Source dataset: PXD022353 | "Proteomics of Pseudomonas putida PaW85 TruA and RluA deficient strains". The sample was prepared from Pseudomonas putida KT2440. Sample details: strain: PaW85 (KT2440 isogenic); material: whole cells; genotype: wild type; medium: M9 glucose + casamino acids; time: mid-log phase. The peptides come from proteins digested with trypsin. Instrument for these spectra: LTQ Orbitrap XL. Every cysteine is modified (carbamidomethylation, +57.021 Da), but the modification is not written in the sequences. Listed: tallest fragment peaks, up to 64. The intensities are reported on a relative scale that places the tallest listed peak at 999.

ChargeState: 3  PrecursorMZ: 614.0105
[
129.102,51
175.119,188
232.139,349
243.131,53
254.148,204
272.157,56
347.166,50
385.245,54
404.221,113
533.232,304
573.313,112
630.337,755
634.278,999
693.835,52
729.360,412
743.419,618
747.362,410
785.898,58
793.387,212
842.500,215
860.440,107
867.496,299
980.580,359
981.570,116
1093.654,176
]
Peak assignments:
- y1, 175.119
- y2, 232.139
- y3, 347.166
- y5, 533.232
- y6, 634.278
- y7-H2O, 729.360
- y7, 747.362
- y8, 860.440
- b8, 867.496
- b9, 980.580
- b10, 1093.654
Candidates:
1. KLDAQTPLLLITADDGR (99%)
Modified residues: none; Formula: C80H138N22O27; Monoisotopic mass: 1839.0102 Da; Bonds covered: 8 of 16; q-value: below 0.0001; Protein match: Rubredoxin-NAD(+) reductase (alkT, Q88C69); Residues: 23-39; Order taken from the database: K1-L8, A13-D14